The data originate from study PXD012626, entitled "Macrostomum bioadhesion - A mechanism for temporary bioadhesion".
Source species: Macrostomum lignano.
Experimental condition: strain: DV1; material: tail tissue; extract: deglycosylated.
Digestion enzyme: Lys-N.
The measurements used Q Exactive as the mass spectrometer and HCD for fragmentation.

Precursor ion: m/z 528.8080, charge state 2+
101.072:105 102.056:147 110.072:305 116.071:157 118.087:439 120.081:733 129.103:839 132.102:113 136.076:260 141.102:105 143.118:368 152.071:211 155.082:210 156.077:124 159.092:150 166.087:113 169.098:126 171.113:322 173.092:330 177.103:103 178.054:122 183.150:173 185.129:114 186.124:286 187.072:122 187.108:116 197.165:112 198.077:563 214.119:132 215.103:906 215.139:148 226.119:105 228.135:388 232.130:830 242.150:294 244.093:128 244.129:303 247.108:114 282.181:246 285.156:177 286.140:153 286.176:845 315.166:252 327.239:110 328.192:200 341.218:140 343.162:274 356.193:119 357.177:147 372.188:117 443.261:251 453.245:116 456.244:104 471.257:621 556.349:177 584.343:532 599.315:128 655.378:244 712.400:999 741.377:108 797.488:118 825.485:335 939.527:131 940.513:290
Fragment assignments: 712.400 b8, 215.103 y2-NH3, 232.130 y2, 471.257 b5, 584.343 b6, 118.087 y1, 228.135 AGV internal, 825.485 b9, 244.129 b2, 242.150 IAG internal, 343.162 DAGV internal, 315.166 b3, 443.261 a5, 655.378 b7, 328.192 b7(2+), 556.349 a6, 285.156 GLN internal, 341.218 AGVI internal, 214.119 y2-H2O, 939.527 b10, 244.093 DAG internal, 356.193 AGLN internal, 797.488 a9, 372.188 b4, 453.245 b5-H2O, 226.119 b2-H2O, 456.244 y5-NH3
Candidate: KDAGVIAGLNV
Match probability: 0.99
Other contenders: nothing close
PTMs: none; Formula: C46H81N13O15; Calculated monoisotopic mass: 1055.5975 Da; Precursor mass error: +3.7 ppm; Explained intensity: 49%; Bonds covered: 9 of 10; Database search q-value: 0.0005; Observed mass: 1055.601 Da; Cleavage: one end was not made by the enzyme; Order taken from the database: K1-D2